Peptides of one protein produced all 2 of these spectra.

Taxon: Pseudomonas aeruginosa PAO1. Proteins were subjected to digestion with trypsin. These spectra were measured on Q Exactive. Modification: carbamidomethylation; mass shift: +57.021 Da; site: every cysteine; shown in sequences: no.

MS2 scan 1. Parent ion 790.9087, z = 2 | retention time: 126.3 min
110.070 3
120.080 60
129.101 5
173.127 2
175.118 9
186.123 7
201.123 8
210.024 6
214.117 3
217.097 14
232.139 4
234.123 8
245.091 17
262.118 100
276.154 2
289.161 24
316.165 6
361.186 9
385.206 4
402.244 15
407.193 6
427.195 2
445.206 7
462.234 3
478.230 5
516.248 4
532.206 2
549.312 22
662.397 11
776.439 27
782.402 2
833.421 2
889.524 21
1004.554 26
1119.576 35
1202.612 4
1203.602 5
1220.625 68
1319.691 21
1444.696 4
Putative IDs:
1. FNVTDDLNLFLGGR: almost certain
Fragment matches: y1 at 175.12; y2 at 232.14; y3 at 289.16; y4 at 402.24; y5 at 549.31; y6 at 662.40; y7 at 776.44; y8 at 889.52; y9 at 1004.55; y10 at 1119.58; y11 at 1220.63; y12 at 1319.69; b2 at 262.12; b3 at 361.19; b4 at 462.23; y11-H2O at 1202.61; y11-NH3 at 1203.60; b2-NH3 at 245.09; b4-NH3 at 445.21; a2 at 234.12; internal VT-CO at 173.13; internal NV-CO at 186.12; internal VT at 201.12; internal NV at 214.12; immonium F at 120.08

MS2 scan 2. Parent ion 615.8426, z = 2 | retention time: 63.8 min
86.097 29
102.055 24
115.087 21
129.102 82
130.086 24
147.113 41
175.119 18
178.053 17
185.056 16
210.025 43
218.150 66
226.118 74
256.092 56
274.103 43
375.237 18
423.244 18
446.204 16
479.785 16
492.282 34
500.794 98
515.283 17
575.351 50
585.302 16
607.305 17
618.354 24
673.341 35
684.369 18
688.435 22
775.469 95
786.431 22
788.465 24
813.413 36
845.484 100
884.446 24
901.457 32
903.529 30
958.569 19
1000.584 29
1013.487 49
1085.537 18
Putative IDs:
1. ETPQSITVVTR: highly likely
Fragment matches: y1 at 175.12; y3 at 375.24; y5 at 575.35; y6 at 688.44; y7 at 775.47; y8 at 903.53; y9 at 1000.58; y9++ at 500.79; y9-NH3++ at 492.28; a1 at 102.06; immonium L/I at 86.10
Likely co-fragmented peptide: RVEAEVEAEAK [z=2] - y1 at 147.11; y2 at 218.15; b5 at 585.30; b6 at 684.37; b7 at 813.41; b8 at 884.45; b9 at 1013.49

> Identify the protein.
Ferripyoverdine receptor (fpvA, P48632).

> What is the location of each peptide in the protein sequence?
ETPQSITVVTR (164-174), FNVTDDLNLFLGGR (537-550).

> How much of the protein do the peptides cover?
Coverage: 25 of 815 residues, 3%.